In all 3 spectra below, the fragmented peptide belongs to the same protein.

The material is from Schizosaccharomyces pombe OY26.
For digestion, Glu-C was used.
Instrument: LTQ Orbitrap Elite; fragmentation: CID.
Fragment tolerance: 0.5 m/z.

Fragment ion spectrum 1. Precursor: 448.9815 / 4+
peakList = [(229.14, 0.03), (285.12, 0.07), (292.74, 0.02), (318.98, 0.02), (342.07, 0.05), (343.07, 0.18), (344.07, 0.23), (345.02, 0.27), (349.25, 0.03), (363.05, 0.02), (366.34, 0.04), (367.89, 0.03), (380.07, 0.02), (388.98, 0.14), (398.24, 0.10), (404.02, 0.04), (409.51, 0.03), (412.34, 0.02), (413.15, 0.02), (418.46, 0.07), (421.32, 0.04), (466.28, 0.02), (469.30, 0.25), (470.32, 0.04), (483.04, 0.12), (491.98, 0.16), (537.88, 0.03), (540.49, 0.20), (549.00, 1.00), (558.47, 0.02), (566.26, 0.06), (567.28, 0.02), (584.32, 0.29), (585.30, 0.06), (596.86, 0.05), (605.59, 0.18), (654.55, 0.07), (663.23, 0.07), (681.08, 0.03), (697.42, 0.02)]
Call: KFKQAMTFNLDALHE
Match probability: 0.99
Fragment annotation:
y2	285.12
y6^2+	349.25
y3	398.24
y4	469.30
y4 isotope	470.32
b8-H2O^2+	483.04
b8^2+	491.98
b9^2+	549.00
y5-H2O	566.26
y5-H2O isotope	567.28
y5	584.32
b10^2+	605.59
y6	697.42

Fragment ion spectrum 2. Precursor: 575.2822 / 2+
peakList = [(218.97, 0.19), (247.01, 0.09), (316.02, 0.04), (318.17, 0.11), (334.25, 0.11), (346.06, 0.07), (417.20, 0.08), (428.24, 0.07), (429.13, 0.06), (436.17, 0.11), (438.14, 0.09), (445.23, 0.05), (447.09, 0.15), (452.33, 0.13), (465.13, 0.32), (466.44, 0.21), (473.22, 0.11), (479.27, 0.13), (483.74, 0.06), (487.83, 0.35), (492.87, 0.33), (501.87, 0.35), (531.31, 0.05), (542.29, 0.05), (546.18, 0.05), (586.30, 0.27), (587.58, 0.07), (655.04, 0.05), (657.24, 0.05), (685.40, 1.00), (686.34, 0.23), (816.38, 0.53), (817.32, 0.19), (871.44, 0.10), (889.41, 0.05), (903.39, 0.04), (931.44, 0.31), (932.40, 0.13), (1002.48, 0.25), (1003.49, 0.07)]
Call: TSRQIVMDAE
Match probability: 0.99
Fragment annotation:
y2	218.97
y3-H2O	316.02
y3 or b6-H2O^2+	334.25
a4	445.23
y4-H2O	447.09
y4	465.13
b8^2+	466.44
b4	473.22
b9^2+	501.87
y5-H2O	546.18
b5	586.30
b6	685.40
b6 isotope	686.34
b7	816.38
b7 isotope	817.32
a8	903.39
b8	931.44
b8 isotope	932.40
b9	1002.48
b9 isotope	1003.49

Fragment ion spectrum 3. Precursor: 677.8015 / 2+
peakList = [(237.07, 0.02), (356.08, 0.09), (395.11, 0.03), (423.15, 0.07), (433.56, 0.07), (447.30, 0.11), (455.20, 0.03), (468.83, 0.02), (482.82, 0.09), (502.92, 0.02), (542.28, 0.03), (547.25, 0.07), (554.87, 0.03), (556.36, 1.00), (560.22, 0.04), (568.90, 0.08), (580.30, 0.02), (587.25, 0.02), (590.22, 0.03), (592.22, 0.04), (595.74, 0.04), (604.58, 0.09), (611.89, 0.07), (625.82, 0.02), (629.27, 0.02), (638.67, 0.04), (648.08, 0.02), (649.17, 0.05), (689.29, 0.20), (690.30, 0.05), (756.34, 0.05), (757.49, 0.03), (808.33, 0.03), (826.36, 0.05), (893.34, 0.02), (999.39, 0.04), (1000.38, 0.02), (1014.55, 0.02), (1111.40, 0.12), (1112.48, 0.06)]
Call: NEPGMHPHVHAE
Match probability: 0.99
Fragment annotation:
y3	356.08
y4	455.20
y10-H2O^2+	547.25
y10^2+	556.36
y5	592.22
b11^2+	604.58
b6-NH3	649.17
y6	689.29
y6 isotope	690.30
y7-H2O	808.33
y7	826.36
b9	999.39
b9 isotope	1000.38
y9	1014.55
y10	1111.40
y10 isotope	1112.48

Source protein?
Probable sphingolipid long chain base-responsive protein pil1 (pil1, O74960).

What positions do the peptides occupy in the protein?
KFKQAMTFNLDALHE (194-208), TSRQIVMDAE (246-255), NEPGMHPHVHAE (318-329).

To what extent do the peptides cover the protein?
Coverage: 37 of 351 residues, 11%.